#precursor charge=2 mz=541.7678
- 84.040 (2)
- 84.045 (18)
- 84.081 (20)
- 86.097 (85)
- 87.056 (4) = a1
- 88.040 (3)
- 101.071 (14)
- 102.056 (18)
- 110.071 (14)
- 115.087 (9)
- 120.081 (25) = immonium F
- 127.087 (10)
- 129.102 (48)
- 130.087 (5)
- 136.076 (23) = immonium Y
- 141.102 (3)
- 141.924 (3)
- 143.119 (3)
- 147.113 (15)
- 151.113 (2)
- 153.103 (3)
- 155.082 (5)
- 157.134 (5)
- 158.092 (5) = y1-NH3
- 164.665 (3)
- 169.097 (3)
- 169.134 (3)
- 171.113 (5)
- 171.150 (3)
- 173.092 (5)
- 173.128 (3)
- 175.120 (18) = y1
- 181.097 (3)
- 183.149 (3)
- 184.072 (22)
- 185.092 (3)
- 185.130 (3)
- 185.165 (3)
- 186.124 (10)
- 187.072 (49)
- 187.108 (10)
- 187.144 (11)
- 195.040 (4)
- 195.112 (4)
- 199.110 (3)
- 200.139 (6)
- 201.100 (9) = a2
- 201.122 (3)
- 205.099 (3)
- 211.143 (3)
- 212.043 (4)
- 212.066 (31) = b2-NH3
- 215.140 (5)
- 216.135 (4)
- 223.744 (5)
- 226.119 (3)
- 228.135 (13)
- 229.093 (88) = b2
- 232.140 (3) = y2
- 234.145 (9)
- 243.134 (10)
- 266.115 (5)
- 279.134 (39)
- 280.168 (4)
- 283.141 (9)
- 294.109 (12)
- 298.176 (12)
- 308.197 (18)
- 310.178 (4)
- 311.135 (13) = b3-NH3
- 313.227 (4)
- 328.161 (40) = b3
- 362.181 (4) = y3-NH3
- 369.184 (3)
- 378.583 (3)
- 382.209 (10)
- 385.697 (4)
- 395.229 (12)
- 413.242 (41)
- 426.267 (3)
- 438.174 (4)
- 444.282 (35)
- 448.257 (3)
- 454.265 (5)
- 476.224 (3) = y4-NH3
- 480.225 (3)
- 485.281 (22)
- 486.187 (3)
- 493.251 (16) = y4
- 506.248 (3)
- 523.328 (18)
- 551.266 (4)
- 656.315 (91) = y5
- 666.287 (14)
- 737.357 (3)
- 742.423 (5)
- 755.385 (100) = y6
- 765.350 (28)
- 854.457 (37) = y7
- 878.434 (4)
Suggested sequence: NNVVYNFGR - probable
Calculated mass: 1081.5305 Da; Mass error: -8.7 ppm; Explained intensity: 38%; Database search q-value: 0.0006; Precursor neutral mass: 1081.521 Da

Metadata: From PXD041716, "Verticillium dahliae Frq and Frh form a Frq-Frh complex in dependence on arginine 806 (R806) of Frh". Material from Verticillium dahliae JR2 was analysed. Recorded for this sample: strain: JR2; material: mycelium; medium: simulated xylem medium; time: 2 days; extract: GFP pull-down eluate. Protease: trypsin. Instrument used: Q Exactive HF. The peak lists were processed by MaxQuant, which moves fragments of known charge to their 1+ m/z.